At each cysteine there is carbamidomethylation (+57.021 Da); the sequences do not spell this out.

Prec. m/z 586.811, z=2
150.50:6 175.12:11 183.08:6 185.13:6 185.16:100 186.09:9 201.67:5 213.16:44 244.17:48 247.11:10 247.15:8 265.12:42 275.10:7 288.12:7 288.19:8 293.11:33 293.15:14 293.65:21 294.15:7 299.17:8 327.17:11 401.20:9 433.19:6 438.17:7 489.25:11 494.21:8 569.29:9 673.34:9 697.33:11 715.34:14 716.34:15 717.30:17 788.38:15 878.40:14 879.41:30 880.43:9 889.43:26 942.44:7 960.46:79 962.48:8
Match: VIATDLNSDPK
Conf.: 0.99
Calculated mass: 1171.6085 Da
Bond coverage: 5 of 10
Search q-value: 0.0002
Measured neutral mass: 1171.607 Da
Residues the ladder does not order: V1-I2, L6-D9, P10-K11
Explained peaks: 185.13 (internal IA), 185.16 (a2), 213.16 (b2), 244.17 (y2), 288.12 (internal ATD), 401.20 (internal IATD), 673.34 (y6), 788.38 (y7), 889.43 (y8), 960.46 (y9)

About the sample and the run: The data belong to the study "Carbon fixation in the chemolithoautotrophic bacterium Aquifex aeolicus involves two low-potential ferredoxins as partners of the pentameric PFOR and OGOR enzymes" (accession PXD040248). Derived from Aquifex aeolicus. Sample conditions: strain: VF5; material: cells; medium: SME mineral medium with thiosulfate under H2/CO2; time: late exponential phase; extract: total protein extract (5% SDS), S-Trap digestion. Protein cleavage by trypsin. Note that the data were acquired on Q Exactive with HCD fragmentation.